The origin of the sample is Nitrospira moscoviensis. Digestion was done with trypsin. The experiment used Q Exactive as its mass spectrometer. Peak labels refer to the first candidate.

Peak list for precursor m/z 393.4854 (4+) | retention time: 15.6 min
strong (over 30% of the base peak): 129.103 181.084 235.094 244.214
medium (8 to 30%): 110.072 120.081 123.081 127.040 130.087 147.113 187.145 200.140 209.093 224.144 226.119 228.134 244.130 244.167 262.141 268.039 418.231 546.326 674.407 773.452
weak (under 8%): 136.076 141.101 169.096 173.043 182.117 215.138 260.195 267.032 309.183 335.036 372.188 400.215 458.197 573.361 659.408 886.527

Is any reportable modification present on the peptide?
No reportable modification.

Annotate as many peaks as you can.
- 147.113: y1 +K
- 262.141: y2 +D
- 418.231: y4 +GV
- 546.326: y5 +K
- 659.408: y6 +I
- 773.452: y7 +N
- 129.103: y1-H2O
- 130.087: y1-NH3
- 244.130: y2-H2O
- 400.215: y4-H2O
- 372.188: int DKQ

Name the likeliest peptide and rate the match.
- VDKQTIINIKGVDK	firm, 99%

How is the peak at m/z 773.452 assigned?
Assignment for m/z 773.452: y7, i.e. the last 7 residues (NIKGVDK), charge 1+.

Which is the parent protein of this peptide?
Large ribosomal subunit protein uL6 (rplF, A0A0K2G9V7), residues 125 to 138.

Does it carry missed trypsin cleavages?
Count: 2. Location: after K3 and K10.